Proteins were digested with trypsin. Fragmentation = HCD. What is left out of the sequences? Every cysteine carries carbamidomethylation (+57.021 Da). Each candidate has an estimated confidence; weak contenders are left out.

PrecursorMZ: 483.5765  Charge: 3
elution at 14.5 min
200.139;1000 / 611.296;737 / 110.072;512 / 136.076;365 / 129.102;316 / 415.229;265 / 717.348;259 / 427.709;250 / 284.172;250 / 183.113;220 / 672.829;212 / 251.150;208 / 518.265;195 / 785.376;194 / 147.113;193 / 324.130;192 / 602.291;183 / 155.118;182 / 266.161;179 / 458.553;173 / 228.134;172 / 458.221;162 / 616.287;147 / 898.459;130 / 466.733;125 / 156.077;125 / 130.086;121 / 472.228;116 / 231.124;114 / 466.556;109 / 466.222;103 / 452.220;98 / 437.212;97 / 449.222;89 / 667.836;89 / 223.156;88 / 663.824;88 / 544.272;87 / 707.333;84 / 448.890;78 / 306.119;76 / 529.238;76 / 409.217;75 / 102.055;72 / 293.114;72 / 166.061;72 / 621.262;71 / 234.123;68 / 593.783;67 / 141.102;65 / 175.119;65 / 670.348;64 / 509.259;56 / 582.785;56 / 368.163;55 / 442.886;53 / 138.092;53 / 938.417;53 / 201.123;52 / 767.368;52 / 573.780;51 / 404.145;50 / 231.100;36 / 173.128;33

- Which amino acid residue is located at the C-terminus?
  It is lysine (K).

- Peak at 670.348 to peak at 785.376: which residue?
  It works out to 115.028, which fits aspartate (D) (residue mass 115.027).

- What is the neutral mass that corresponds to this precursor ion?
  By the relation M = (m/z − 1.00728) × 3, M is 1447.708 Da.

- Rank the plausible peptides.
  NLGEHIDEEKHK
How sure: secure

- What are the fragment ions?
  {"102.06": "immonium E", "110.07": "immonium H", "129.10": "y1-H2O", "130.09": "y1-NH3", "147.11": "y1", "200.14": "a2", "223.16": "internal HI-CO", "228.13": "b2", "251.15": "internal HI", "266.16": "y2-H2O", "284.17": "y2", "306.12": "internal GEH-H2O", "324.13": "internal GEH", "437.21": "internal LGEH", "509.26": "y8-H2O^2", "518.27": "y8^2", "573.78": "y9-H2O^2", "582.79": "y9^2", "602.29": "y10-H2O^2", "611.30": "y10^2", "667.84": "y11^2", "670.35": "y5", "767.37": "y6-H2O", "785.38": "y6", "898.46": "y7"}

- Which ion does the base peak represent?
  Ion: a2. m/z: 200.139. Corresponds to the first 2 residues (NL), charge 1+, minus CO.

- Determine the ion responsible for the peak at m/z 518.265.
  m/z 518.265 is assigned as y8^2, that is, the last 8 residues (HIDEEKHK), charge 2+.

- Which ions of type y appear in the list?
  y1, y2, y5, y6, y7, y8, y9, y10 and y11.